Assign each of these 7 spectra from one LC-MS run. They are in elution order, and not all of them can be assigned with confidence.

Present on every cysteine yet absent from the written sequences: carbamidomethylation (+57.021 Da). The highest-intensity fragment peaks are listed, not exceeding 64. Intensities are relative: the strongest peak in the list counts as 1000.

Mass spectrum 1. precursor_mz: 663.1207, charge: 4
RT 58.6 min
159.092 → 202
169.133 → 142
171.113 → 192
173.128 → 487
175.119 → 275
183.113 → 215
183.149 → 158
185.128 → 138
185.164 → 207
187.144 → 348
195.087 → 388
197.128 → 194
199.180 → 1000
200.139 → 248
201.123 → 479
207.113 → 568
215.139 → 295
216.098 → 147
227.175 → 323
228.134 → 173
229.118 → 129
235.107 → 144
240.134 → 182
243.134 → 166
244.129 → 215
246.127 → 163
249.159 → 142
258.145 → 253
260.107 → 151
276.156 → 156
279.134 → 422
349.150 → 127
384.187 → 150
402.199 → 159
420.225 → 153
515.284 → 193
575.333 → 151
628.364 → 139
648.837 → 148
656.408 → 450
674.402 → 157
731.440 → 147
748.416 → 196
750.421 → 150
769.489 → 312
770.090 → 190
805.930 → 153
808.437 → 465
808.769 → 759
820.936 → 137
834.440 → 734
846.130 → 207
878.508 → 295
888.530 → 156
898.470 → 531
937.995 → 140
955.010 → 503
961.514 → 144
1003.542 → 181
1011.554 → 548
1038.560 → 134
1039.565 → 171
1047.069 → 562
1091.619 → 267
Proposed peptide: LIDSKALLQGDFIRLVSYNQVEK
Confidence: firm, 99%
Runners-up: none
Share of listed intensity explained: 41%
Measured neutral mass: 2648.454 Da
Identified fragments:
159.092 → 202 (?)
169.133 → 142 (?)
171.113 → 192 (?)
173.128 → 487 (?)
175.119 → 275 (?)
183.113 → 215 (?)
183.149 → 158 (?)
185.128 → 138 (?)
185.164 → 207 (?)
187.144 → 348 (?)
195.087 → 388 (?)
197.128 → 194 (?)
199.180 → 1000 (a2)
200.139 → 248 (?)
201.123 → 479 (?)
207.113 → 568 (?)
215.139 → 295 (?)
216.098 → 147 (?)
227.175 → 323 (b2)
228.134 → 173 (?)
229.118 → 129 (?)
235.107 → 144 (?)
240.134 → 182 (?)
243.134 → 166 (?)
244.129 → 215 (?)
246.127 → 163 (?)
249.159 → 142 (?)
258.145 → 253 (y2-H2O)
260.107 → 151 (?)
276.156 → 156 (y2)
279.134 → 422 (?)
349.150 → 127 (?)
384.187 → 150 (?)
402.199 → 159 (int. DSKA)
420.225 → 153 (?)
515.284 → 193 (?)
575.333 → 151 (?)
628.364 → 139 (b6)
648.837 → 148 (?)
656.408 → 450 (?)
674.402 → 157 (?)
731.440 → 147 (?)
748.416 → 196 (y12^2)
750.421 → 150 (?)
769.489 → 312 (?)
770.090 → 190 (y20^3)
805.930 → 153 (y13^2)
808.437 → 465 (y21^3)
808.769 → 759 (y21^3 M+1)
820.936 → 137 (?)
834.440 → 734 (y14^2)
846.130 → 207 (y22^3)
878.508 → 295 (?)
888.530 → 156 (?)
898.470 → 531 (y15^2)
937.995 → 140 (?)
955.010 → 503 (y16^2)
961.514 → 144 (?)
1003.542 → 181 (?)
1011.554 → 548 (y17^2)
1038.560 → 134 (y18-NH3^2)
1039.565 → 171 (?)
1047.069 → 562 (y18^2)
1091.619 → 267 (?)

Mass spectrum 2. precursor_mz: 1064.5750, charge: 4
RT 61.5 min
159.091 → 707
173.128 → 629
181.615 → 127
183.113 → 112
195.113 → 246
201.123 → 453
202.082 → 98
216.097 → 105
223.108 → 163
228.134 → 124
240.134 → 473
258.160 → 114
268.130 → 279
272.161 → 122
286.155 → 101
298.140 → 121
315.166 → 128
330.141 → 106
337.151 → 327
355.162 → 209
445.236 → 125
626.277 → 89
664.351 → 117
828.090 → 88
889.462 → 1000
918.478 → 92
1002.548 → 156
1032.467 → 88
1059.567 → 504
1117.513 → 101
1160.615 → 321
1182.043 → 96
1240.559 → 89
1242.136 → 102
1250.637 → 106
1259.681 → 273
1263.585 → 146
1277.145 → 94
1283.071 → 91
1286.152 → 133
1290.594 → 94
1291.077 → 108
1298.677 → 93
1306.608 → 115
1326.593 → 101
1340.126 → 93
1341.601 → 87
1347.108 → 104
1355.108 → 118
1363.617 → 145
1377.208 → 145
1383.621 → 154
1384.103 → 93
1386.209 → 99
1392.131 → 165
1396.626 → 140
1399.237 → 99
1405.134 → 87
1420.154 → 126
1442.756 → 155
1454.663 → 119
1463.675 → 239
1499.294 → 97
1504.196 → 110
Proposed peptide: TVAPLNEMIQRLKQKQNFGEDEVTIIVTGLPQTSETVK
Confidence: tentative, 60%
Runners-up: none
Measured neutral mass: 4254.271 Da
Identified fragments:
159.091 → 707 (?)
173.128 → 629 (a2)
181.615 → 127 (?)
183.113 → 112 (b2-H2O)
195.113 → 246 (?)
201.123 → 453 (b2)
202.082 → 98 (?)
216.097 → 105 (?)
223.108 → 163 (?)
228.134 → 124 (?)
240.134 → 473 (?)
258.160 → 114 (?)
268.130 → 279 (?)
272.161 → 122 (b3)
286.155 → 101 (?)
298.140 → 121 (?)
315.166 → 128 (?)
330.141 → 106 (?)
337.151 → 327 (?)
355.162 → 209 (?)
445.236 → 125 (y8^2)
626.277 → 89 (?)
664.351 → 117 (y6)
828.090 → 88 (?)
889.462 → 1000 (y8)
918.478 → 92 (?)
1002.548 → 156 (y9)
1032.467 → 88 (?)
1059.567 → 504 (y10)
1117.513 → 101 (?)
1160.615 → 321 (y11)
1182.043 → 96 (?)
1240.559 → 89 (?)
1242.136 → 102 (?)
1250.637 → 106 (?)
1259.681 → 273 (y12)
1263.585 → 146 (?)
1277.145 → 94 (b22-NH3^2)
1283.071 → 91 (?)
1286.152 → 133 (?)
1290.594 → 94 (?)
1291.077 → 108 (?)
1298.677 → 93 (?)
1306.608 → 115 (?)
1326.593 → 101 (?)
1340.126 → 93 (?)
1341.601 → 87 (?)
1347.108 → 104 (?)
1355.108 → 118 (?)
1363.617 → 145 (?)
1377.208 → 145 (b24-NH3^2)
1383.621 → 154 (?)
1384.103 → 93 (?)
1386.209 → 99 (?)
1392.131 → 165 (?)
1396.626 → 140 (?)
1399.237 → 99 (?)
1405.134 → 87 (?)
1420.154 → 126 (?)
1442.756 → 155 (?)
1454.663 → 119 (?)
1463.675 → 239 (?)
1499.294 → 97 (?)
1504.196 → 110 (?)

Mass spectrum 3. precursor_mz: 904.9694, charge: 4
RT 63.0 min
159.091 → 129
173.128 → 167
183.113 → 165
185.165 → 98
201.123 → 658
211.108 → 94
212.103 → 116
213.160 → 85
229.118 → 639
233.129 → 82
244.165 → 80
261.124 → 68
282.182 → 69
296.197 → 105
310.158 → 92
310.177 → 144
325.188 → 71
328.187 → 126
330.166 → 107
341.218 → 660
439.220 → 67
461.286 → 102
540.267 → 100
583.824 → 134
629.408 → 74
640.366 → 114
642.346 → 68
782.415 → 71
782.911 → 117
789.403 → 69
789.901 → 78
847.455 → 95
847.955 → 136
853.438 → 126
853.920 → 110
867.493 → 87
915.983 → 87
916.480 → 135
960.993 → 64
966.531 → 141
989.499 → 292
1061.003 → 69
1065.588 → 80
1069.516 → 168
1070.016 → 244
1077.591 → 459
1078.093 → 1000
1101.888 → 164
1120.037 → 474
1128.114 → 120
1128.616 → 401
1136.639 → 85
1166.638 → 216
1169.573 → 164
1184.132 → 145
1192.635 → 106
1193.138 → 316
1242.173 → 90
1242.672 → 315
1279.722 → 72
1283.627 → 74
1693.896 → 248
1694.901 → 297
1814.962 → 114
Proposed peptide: LSLPNIKEGVDIVTCGTLEYYDKTYDRINVK
Confidence: good, 90%
Runners-up: none
Share of listed intensity explained: 35%
Measured neutral mass: 3615.848 Da
Identified fragments:
159.091 → 129 (?)
173.128 → 167 (a2)
183.113 → 165 (b2-H2O)
185.165 → 98 (?)
201.123 → 658 (b2)
211.108 → 94 (?)
212.103 → 116 (?)
213.160 → 85 (?)
229.118 → 639 (?)
233.129 → 82 (?)
244.165 → 80 (?)
261.124 → 68 (?)
282.182 → 69 (?)
296.197 → 105 (b3-H2O)
310.158 → 92 (?)
310.177 → 144 (?)
325.188 → 71 (int. LPN)
328.187 → 126 (int. VDI)
330.166 → 107 (?)
341.218 → 660 (?)
439.220 → 67 (?)
461.286 → 102 (?)
540.267 → 100 (?)
583.824 → 134 (b11^2)
629.408 → 74 (y5)
640.366 → 114 (b12^2)
642.346 → 68 (?)
782.415 → 71 (?)
782.911 → 117 (?)
789.403 → 69 (y12^2)
789.901 → 78 (y12^2 M+1)
847.455 → 95 (?)
847.955 → 136 (?)
853.438 → 126 (?)
853.920 → 110 (y13^2)
867.493 → 87 (?)
915.983 → 87 (?)
916.480 → 135 (?)
960.993 → 64 (y15^2)
966.531 → 141 (?)
989.499 → 292 (y16^2)
1061.003 → 69 (y17-NH3^2)
1065.588 → 80 (?)
1069.516 → 168 (y17^2)
1070.016 → 244 (y17^2 M+1)
1077.591 → 459 (?)
1078.093 → 1000 (?)
1101.888 → 164 (y28^3)
1120.037 → 474 (y18^2)
1128.114 → 120 (?)
1128.616 → 401 (?)
1136.639 → 85 (y9)
1166.638 → 216 (b11)
1169.573 → 164 (y19^2)
1184.132 → 145 (?)
1192.635 → 106 (?)
1193.138 → 316 (?)
1242.173 → 90 (?)
1242.672 → 315 (?)
1279.722 → 72 (b12)
1283.627 → 74 (y21^2)
1693.896 → 248 (?)
1694.901 → 297 (?)
1814.962 → 114 (?)

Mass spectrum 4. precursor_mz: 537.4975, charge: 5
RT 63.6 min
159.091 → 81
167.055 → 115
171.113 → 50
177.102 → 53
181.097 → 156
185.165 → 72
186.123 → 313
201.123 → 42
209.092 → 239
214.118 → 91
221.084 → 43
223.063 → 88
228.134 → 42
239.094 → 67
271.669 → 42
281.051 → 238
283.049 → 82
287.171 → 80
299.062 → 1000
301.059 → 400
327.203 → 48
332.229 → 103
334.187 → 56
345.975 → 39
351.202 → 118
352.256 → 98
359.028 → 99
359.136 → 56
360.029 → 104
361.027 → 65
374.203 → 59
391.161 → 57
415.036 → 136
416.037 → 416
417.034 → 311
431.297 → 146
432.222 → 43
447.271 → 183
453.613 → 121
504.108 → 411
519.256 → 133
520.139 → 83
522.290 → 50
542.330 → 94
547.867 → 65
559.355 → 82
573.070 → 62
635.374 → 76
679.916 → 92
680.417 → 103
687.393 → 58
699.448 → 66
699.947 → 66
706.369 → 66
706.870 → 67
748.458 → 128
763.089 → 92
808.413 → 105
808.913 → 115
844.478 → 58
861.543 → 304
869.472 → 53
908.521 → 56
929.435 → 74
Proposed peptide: EPGLGDWLKDVDVRVQFGLQVGKK
Confidence: good, 90%
Runners-up: none
Share of listed intensity explained: 16%
Measured neutral mass: 2682.451 Da
Identified fragments:
159.091 → 81 (imm(W))
167.055 → 115 (?)
171.113 → 50 (?)
177.102 → 53 (?)
181.097 → 156 (?)
185.165 → 72 (?)
186.123 → 313 (?)
201.123 → 42 (?)
209.092 → 239 (b2-H2O)
214.118 → 91 (?)
221.084 → 43 (?)
223.063 → 88 (?)
228.134 → 42 (?)
239.094 → 67 (?)
271.669 → 42 (y5-NH3^2)
281.051 → 238 (?)
283.049 → 82 (?)
287.171 → 80 (?)
299.062 → 1000 (?)
301.059 → 400 (?)
327.203 → 48 (?)
332.229 → 103 (y3)
334.187 → 56 (?)
345.975 → 39 (?)
351.202 → 118 (?)
352.256 → 98 (?)
359.028 → 99 (?)
359.136 → 56 (?)
360.029 → 104 (?)
361.027 → 65 (?)
374.203 → 59 (?)
391.161 → 57 (?)
415.036 → 136 (?)
416.037 → 416 (?)
417.034 → 311 (?)
431.297 → 146 (y4)
432.222 → 43 (?)
447.271 → 183 (?)
453.613 → 121 (y12^3)
504.108 → 411 (?)
519.256 → 133 (?)
520.139 → 83 (?)
522.290 → 50 (?)
542.330 → 94 (y5-NH3)
547.867 → 65 (?)
559.355 → 82 (y5)
573.070 → 62 (?)
635.374 → 76 (?)
679.916 → 92 (y12^2)
680.417 → 103 (y12^2 M+1)
687.393 → 58 (?)
699.448 → 66 (?)
699.947 → 66 (?)
706.369 → 66 (?)
706.870 → 67 (?)
748.458 → 128 (?)
763.089 → 92 (y20^3)
808.413 → 105 (?)
808.913 → 115 (?)
844.478 → 58 (y15^2)
861.543 → 304 (?)
869.472 → 53 (?)
908.521 → 56 (y16^2)
929.435 → 74 (?)

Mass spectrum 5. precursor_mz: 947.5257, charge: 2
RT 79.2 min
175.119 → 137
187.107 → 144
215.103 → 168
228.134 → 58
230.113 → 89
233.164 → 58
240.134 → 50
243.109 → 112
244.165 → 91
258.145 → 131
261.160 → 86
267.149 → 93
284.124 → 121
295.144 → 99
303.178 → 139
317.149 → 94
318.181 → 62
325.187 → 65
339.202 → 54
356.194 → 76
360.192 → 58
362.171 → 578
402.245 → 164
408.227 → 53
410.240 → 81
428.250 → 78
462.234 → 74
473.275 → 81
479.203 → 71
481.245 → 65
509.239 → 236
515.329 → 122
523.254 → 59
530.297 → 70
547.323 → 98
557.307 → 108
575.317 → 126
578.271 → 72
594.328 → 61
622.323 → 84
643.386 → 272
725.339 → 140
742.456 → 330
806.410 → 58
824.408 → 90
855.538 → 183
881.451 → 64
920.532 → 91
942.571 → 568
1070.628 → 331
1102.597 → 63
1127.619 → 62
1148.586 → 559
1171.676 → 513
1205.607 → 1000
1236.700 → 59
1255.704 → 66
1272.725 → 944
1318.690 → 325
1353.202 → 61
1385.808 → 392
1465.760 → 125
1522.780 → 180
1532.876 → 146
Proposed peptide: DVFFLTTQSIVQLVQR
Confidence: firm, 99%
Runners-up: none
Share of listed intensity explained: 58%
Measured neutral mass: 1893.037 Da
Identified fragments:
175.119 → 137 (y1)
187.107 → 144 (a2)
215.103 → 168 (b2)
228.134 → 58 (int. VQ)
230.113 → 89 (int. TQ)
233.164 → 58 (int. FL-CO)
240.134 → 50 (?)
243.109 → 112 (?)
244.165 → 91 (?)
258.145 → 131 (?)
261.160 → 86 (int. FL)
267.149 → 93 (int. FF-CO)
284.124 → 121 (?)
295.144 → 99 (int. FF)
303.178 → 139 (y2)
317.149 → 94 (?)
318.181 → 62 (?)
325.187 → 65 (?)
339.202 → 54 (?)
356.194 → 76 (?)
360.192 → 58 (?)
362.171 → 578 (b3)
402.245 → 164 (y3)
408.227 → 53 (int. FFL)
410.240 → 81 (?)
428.250 → 78 (int. QSIV)
462.234 → 74 (?)
473.275 → 81 (?)
479.203 → 71 (?)
481.245 → 65 (a4)
509.239 → 236 (b4)
515.329 → 122 (y4)
523.254 → 59 (?)
530.297 → 70 (?)
547.323 → 98 (?)
557.307 → 108 (?)
575.317 → 126 (?)
578.271 → 72 (?)
594.328 → 61 (a5)
622.323 → 84 (b5)
643.386 → 272 (y5)
725.339 → 140 (?)
742.456 → 330 (y6)
806.410 → 58 (b7-H2O)
824.408 → 90 (?)
855.538 → 183 (y7)
881.451 → 64 (?)
920.532 → 91 (?)
942.571 → 568 (y8)
1070.628 → 331 (y9)
1102.597 → 63 (?)
1127.619 → 62 (?)
1148.586 → 559 (?)
1171.676 → 513 (y10)
1205.607 → 1000 (?)
1236.700 → 59 (?)
1255.704 → 66 (y11-NH3)
1272.725 → 944 (y11)
1318.690 → 325 (?)
1353.202 → 61 (?)
1385.808 → 392 (y12)
1465.760 → 125 (?)
1522.780 → 180 (?)
1532.876 → 146 (y13)

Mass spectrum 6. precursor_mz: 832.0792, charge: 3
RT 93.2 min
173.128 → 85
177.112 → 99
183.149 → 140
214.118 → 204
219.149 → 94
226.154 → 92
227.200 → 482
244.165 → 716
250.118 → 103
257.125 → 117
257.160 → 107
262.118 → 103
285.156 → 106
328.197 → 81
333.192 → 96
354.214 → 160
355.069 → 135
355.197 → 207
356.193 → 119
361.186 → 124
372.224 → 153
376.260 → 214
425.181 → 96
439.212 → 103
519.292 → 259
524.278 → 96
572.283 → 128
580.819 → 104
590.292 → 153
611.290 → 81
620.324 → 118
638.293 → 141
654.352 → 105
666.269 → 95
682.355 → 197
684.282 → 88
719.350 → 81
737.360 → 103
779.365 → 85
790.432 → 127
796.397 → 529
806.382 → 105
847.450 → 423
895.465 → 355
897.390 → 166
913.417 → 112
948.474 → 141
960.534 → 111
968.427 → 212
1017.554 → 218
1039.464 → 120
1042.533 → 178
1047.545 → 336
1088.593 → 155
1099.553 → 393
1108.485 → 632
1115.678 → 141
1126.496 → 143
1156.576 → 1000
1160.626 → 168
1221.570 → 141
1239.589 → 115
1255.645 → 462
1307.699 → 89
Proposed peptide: VGGAASFFCAASIVGGFVNYFQPK
Confidence: firm, 99%
Runners-up: none
Share of listed intensity explained: 64%
Measured neutral mass: 2493.216 Da
Identified fragments:
173.128 → 85 (?)
177.112 → 99 (?)
183.149 → 140 (?)
214.118 → 204 (b3)
219.149 → 94 (?)
226.154 → 92 (y2-H2O)
227.200 → 482 (?)
244.165 → 716 (y2)
250.118 → 103 (?)
257.125 → 117 (int. GGAA)
257.160 → 107 (a4)
262.118 → 103 (int. GGF)
285.156 → 106 (b4)
328.197 → 81 (a5)
333.192 → 96 (?)
354.214 → 160 (y3-H2O)
355.069 → 135 (?)
355.197 → 207 (y3-NH3)
356.193 → 119 (b5)
361.186 → 124 (int. FVN)
372.224 → 153 (y3)
376.260 → 214 (?)
425.181 → 96 (int. NYF)
439.212 → 103 (?)
519.292 → 259 (y4)
524.278 → 96 (?)
572.283 → 128 (b7-H2O)
580.819 → 104 (?)
590.292 → 153 (b7)
611.290 → 81 (?)
620.324 → 118 (?)
638.293 → 141 (?)
654.352 → 105 (?)
666.269 → 95 (?)
682.355 → 197 (y5)
684.282 → 88 (?)
719.350 → 81 (b8-H2O)
737.360 → 103 (b8)
779.365 → 85 (y6-NH3)
790.432 → 127 (?)
796.397 → 529 (y6)
806.382 → 105 (?)
847.450 → 423 (?)
895.465 → 355 (y7)
897.390 → 166 (b9)
913.417 → 112 (?)
948.474 → 141 (?)
960.534 → 111 (?)
968.427 → 212 (b10)
1017.554 → 218 (?)
1039.464 → 120 (b11)
1042.533 → 178 (y8)
1047.545 → 336 (?)
1088.593 → 155 (?)
1099.553 → 393 (y9)
1108.485 → 632 (b12-H2O)
1115.678 → 141 (?)
1126.496 → 143 (b12)
1156.576 → 1000 (y10)
1160.626 → 168 (?)
1221.570 → 141 (b13-H2O)
1239.589 → 115 (b13)
1255.645 → 462 (y11)
1307.699 → 89 (?)

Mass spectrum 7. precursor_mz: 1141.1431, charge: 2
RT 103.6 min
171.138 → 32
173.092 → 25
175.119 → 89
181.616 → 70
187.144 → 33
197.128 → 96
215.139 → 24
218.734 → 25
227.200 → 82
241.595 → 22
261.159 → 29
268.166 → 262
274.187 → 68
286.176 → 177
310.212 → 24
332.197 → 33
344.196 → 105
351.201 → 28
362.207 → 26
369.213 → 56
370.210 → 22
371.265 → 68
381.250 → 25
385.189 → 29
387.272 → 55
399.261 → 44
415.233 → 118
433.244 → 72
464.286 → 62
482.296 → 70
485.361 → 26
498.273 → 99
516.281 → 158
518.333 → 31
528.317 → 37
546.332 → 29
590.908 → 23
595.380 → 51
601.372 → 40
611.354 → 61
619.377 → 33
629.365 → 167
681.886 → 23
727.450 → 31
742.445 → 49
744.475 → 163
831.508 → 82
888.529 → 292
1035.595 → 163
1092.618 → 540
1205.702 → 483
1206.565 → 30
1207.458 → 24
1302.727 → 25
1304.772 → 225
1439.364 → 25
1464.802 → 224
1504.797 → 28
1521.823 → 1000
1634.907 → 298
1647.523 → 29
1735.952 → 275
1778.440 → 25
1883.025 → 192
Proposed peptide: ITALFTIGCVLGFGSPFLIVR
Confidence: firm, 99%
Runners-up: none
Share of listed intensity explained: 81%
Measured neutral mass: 2280.272 Da
Identified fragments:
171.138 → 32 (?)
173.092 → 25 (int. TA)
175.119 → 89 (y1)
181.616 → 70 (?)
187.144 → 33 (a2)
197.128 → 96 (b2-H2O)
215.139 → 24 (b2)
218.734 → 25 (?)
227.200 → 82 (?)
241.595 → 22 (?)
261.159 → 29 (int. LF)
268.166 → 262 (b3-H2O)
274.187 → 68 (y2)
286.176 → 177 (b3)
310.212 → 24 (?)
332.197 → 33 (int. ALF)
344.196 → 105 (int. LFT-H2O)
351.201 → 28 (?)
362.207 → 26 (int. LFT)
369.213 → 56 (?)
370.210 → 22 (?)
371.265 → 68 (a4)
381.250 → 25 (b4-H2O)
385.189 → 29 (?)
387.272 → 55 (y3)
399.261 → 44 (b4)
415.233 → 118 (?)
433.244 → 72 (int. TALF)
464.286 → 62 (?)
482.296 → 70 (?)
485.361 → 26 (?)
498.273 → 99 (?)
516.281 → 158 (?)
518.333 → 31 (a5)
528.317 → 37 (b5-H2O)
546.332 → 29 (b5)
590.908 → 23 (?)
595.380 → 51 (?)
601.372 → 40 (?)
611.354 → 61 (?)
619.377 → 33 (?)
629.365 → 167 (b6-H2O)
681.886 → 23 (?)
727.450 → 31 (y6-NH3)
742.445 → 49 (b7-H2O)
744.475 → 163 (y6)
831.508 → 82 (y7)
888.529 → 292 (y8)
1035.595 → 163 (y9)
1092.618 → 540 (y10)
1205.702 → 483 (y11)
1206.565 → 30 (?)
1207.458 → 24 (?)
1302.727 → 25 (?)
1304.772 → 225 (y12)
1439.364 → 25 (?)
1464.802 → 224 (y13)
1504.797 → 28 (y14-NH3)
1521.823 → 1000 (y14)
1634.907 → 298 (y15)
1647.523 → 29 (?)
1735.952 → 275 (y16)
1778.440 → 25 (?)
1883.025 → 192 (y17)

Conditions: Sample organism: Drosophila melanogaster. Sample conditions: material: ovary; genotype: transgenic Zucchini-TurboID; treatment: bait: Zucchini-TurboID; extract: streptavidin-enriched biotinylated peptides. Enzyme: trypsin. Recorded with HCD fragmentation (instrument: Orbitrap Eclipse).